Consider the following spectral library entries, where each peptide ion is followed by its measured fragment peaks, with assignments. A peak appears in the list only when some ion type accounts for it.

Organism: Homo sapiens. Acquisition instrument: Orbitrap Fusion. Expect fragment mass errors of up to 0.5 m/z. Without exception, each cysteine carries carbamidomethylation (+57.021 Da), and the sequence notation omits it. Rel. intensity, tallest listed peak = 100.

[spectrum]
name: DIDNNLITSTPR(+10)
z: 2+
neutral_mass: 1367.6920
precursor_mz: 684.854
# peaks
{185.1, 37.3%} "y1"
{201.1, 100.0%} "a2"
{229.1, 20.8%} "b2"
{264.1, 18.4%} "y2-H2O"
{282.2, 26.7%} "y2"
{326.1, 12.1%} "b3-H2O"
{344.1, 23.7%} "b3"
{383.2, 13.4%} "y3"
{440.1, 15.2%} "b4-H2O"
{470.3, 27.9%} "y4"
{553.3, 11.3%} "y5-H2O"
{571.3, 91.8%} "y5"
{572.2, 27.4%} "b5"
{573.1, 12.9%} "b5 isotope"
{668.2, 10.9%} "b6-NH3"
{797.5, 47.6%} "y7"
{894.5, 74.8%} "y8-NH3"
{895.5, 43.0%} "y8-NH3 isotope"
{911.5, 19.9%} "y8"
{912.4, 9.5%} "y8 isotope"
{1008.5, 18.0%} "y9-NH3"
{1025.5, 19.9%} "y9"
{1026.4, 9.2%} "y9 isotope"
{1123.5, 14.6%} "y10-NH3"
{1140.6, 38.6%} "y10"
{1141.5, 19.0%} "y10 isotope"
Chance of being right: 99%

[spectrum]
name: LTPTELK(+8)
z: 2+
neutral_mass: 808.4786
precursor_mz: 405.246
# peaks
{137.1, 60.9%} "y1-H2O"
{155.1, 50.9%} "y1"
{187.2, 100.0%} "a2"
{197.1, 7.3%} "b2-H2O"
{215.2, 35.7%} "b2"
{250.1, 12.3%} "y2-H2O or y4^2"
{268.2, 60.1%} "y2"
{298.2, 45.0%} "y5^2"
{379.2, 28.9%} "y3-H2O"
{397.2, 16.1%} "y3"
{413.2, 16.0%} "b4"
{498.3, 53.0%} "y4"
{499.2, 9.3%} "y4 isotope"
{542.2, 5.2%} "b5"
{577.4, 9.4%} "y5-H2O"
{595.3, 56.1%} "y5"
{596.3, 14.9%} "y5 isotope"
{696.4, 14.7%} "y6"
Chance of being right: 99%

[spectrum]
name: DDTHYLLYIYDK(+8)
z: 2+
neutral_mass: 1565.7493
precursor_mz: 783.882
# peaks
{136.1, 100.0%} "imm(Y)"
{155.0, 59.3%} "y1"
{203.1, 16.3%} "a2"
{231.1, 20.6%} "b2"
{252.1, 15.7%} "y2-H2O"
{270.2, 90.1%} "y2"
{332.2, 11.8%} "b3"
{433.2, 80.5%} "y3"
{434.1, 11.2%} "y3 isotope"
{441.2, 31.8%} "a4"
{451.1, 20.7%} "b4-H2O"
{469.2, 57.8%} "b4"
{470.2, 9.7%} "b4 isotope"
{546.4, 30.3%} "y4"
{604.3, 27.3%} "a5"
{614.3, 9.6%} "b5-H2O"
{618.4, 28.7%} "y9^2"
{632.3, 56.9%} "b5"
{633.2, 22.6%} "b5 isotope"
{709.4, 30.9%} "y5"
{745.3, 62.7%} "b6"
{746.3, 36.8%} "b6 isotope"
{822.4, 21.6%} "y6"
{823.6, 11.4%} "y6 isotope"
{840.5, 13.1%} "b7-H2O"
{858.3, 74.9%} "b7"
{859.4, 38.0%} "b7 isotope"
{935.6, 34.1%} "y7"
{936.6, 18.1%} "y7 isotope"
{1021.5, 49.4%} "b8"
{1022.4, 29.0%} "b8 isotope"
{1098.6, 41.8%} "y8"
{1099.5, 26.2%} "y8 isotope"
{1134.5, 11.1%} "b9"
Chance of being right: 99%

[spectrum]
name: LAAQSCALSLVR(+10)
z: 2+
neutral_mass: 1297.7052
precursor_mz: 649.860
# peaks
{157.1, 28.4%} "a2"
{185.1, 81.7%} "y1 or b2"
{256.1, 9.0%} "b3"
{284.2, 6.9%} "y2"
{397.2, 8.1%} "y3"
{484.3, 30.7%} "y4"
{485.3, 4.9%} "y4 isotope"
{513.4, 20.3%} "y9-H2O^2"
{597.3, 20.7%} "y5"
{598.3, 7.4%} "y5 isotope"
{668.4, 22.1%} "y6"
{669.3, 8.3%} "y6 isotope"
{828.5, 38.4%} "y7"
{829.4, 14.9%} "y7 isotope"
{897.4, 7.4%} "y8-H2O"
{915.5, 100.0%} "y8"
{916.4, 45.3%} "y8 isotope"
{1025.5, 5.5%} "y9-H2O"
{1026.5, 16.9%} "y9-NH3"
{1027.5, 7.7%} "y9-NH3 isotope"
{1043.5, 27.1%} "y9"
{1044.5, 8.9%} "y9 isotope"
{1114.6, 27.4%} "y10 or b11"
{1185.6, 9.9%} "y11"
Chance of being right: 99%

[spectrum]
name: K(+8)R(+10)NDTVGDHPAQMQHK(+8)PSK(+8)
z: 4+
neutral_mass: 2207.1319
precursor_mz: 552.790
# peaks
{242.0, 29.4%} "y2"
{266.8, 21.9%} "b4^2"
{303.1, 19.5%} "b2"
{339.2, 66.0%} "y3"
{366.9, 16.1%} "b6^2"
{452.7, 27.1%} "b8^2"
{475.3, 45.3%} "y4"
{521.5, 100.0%} "b9^2"
{535.7, 25.9%} "y9^2"
{584.2, 62.2%} "y10^2"
{612.3, 46.3%} "y5"
{669.3, 54.5%} "b12^2"
{738.8, 23.8%} "y13^2"
{788.3, 13.4%} "y14^2"
{798.9, 13.7%} "b14^2"
{904.4, 54.8%} "b8"
{905.4, 27.5%} "b8 isotope"
{1041.5, 18.2%} "b9"
Chance of being right: 99%

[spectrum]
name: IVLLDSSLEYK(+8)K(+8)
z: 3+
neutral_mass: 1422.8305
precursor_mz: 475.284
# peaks
{136.1, 20.6%} "imm(Y)"
{137.1, 29.1%} "y1-H2O"
{155.0, 11.6%} "y1"
{185.1, 100.0%} "a2"
{213.2, 30.3%} "b2"
{291.2, 10.8%} "y2"
{454.3, 15.4%} "y3"
{536.3, 5.5%} "b5-H2O"
{583.3, 5.6%} "y4"
{696.4, 4.3%} "y5"
{783.5, 7.8%} "y6"
{870.5, 10.4%} "y7"
{871.5, 4.5%} "y7 isotope"
{985.5, 26.8%} "y8"
{986.4, 10.9%} "y8 isotope"
{1098.5, 14.1%} "y9"
{1099.5, 4.4%} "y9 isotope"
Chance of being right: 99%